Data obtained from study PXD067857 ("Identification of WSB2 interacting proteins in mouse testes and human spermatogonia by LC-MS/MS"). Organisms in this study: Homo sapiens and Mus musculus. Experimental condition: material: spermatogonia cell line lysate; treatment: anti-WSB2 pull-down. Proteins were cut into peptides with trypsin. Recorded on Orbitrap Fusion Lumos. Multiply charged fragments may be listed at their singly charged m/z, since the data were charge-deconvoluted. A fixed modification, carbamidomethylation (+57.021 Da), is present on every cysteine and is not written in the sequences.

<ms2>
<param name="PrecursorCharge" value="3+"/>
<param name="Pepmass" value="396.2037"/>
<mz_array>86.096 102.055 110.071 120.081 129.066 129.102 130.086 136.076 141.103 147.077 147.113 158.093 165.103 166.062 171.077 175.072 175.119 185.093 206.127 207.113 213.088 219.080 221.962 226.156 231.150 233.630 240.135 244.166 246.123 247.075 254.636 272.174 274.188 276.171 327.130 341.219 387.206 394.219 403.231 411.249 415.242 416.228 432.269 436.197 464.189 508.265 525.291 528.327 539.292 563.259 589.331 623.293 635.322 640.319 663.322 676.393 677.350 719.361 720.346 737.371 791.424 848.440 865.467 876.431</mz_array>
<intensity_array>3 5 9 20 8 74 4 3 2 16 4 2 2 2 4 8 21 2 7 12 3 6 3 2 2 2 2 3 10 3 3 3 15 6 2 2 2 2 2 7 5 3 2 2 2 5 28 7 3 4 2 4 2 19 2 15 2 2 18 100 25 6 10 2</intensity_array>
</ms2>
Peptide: SSFKPDNHVR - 99%
PTMs: none | Elemental formula: C51H79N17O16 | Explained intensity: 58% | Bonds covered: 8 of 9 | From protein: Protein PRRC2C (PRRC2C, Q9Y520) | Protein positions: 1303-1312 | Species: Homo sapiens | Measured neutral mass: 1185.589 Da
Ion assignments:
imm(H) 110.07
imm(F) 120.08
a2 147.08
y1-NH3 158.09
b2 175.07
y1 175.12
internal-PD-CO 185.09
y3++ 206.13
internal-PD 213.09
internal-KP 226.16
y4-NH3++ 254.64
y2 274.19
internal-FK 276.17
internal-PDN 327.13
y3-NH3 394.22
y3 411.25
internal-PDNH 464.19
y4-NH3 508.27
y4 525.29
internal-PDNHV 563.26
y5-NH3 623.29
y5 640.32
y6-H2O 719.36
y6-NH3 720.35
y6 737.37
y7-NH3 848.44
y7 865.47